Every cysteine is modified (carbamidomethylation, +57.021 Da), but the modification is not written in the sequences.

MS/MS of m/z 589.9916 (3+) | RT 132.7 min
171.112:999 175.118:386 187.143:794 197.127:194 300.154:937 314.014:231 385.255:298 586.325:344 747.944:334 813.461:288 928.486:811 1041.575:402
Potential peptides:
#1 LGEIGEKLDLNNSPLR (confidence 99%)
Chemical formula: C76H130N22O26 | Theoretical neutral mass: 1766.9527 Da | Intensity explained: 74% | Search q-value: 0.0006 | Measured neutral mass: 1766.953 Da
Fragment annotation:
171.112 999 b2
175.118 386 y1
187.143 794 ?
197.127 194 ?
300.154 937 b3
314.014 231 ?
385.255 298 y3
586.325 344 y5
747.944 334 ?
813.461 288 y7
928.486 811 y8
1041.575 402 y9

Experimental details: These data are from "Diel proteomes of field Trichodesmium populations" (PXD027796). Hand-picked colonies rinsed in filtered seawater, collected on 0.2 µm filters and flash frozen; SDS protein extraction, tube-gel trypsin digestion; 4 h C18 nanoLC gradient on a Q Exactive HF, MS1 m/z 380-1280, data-dependent acquisition. Sample details: organism: Trichodesmium; material: colonies of mixed morphology; setting: open ocean surface, subtropical Atlantic; extract: SDS protein extract, tryptic digest. Proteins were proteolysed with trypsin. Instrument used: Q Exactive HF.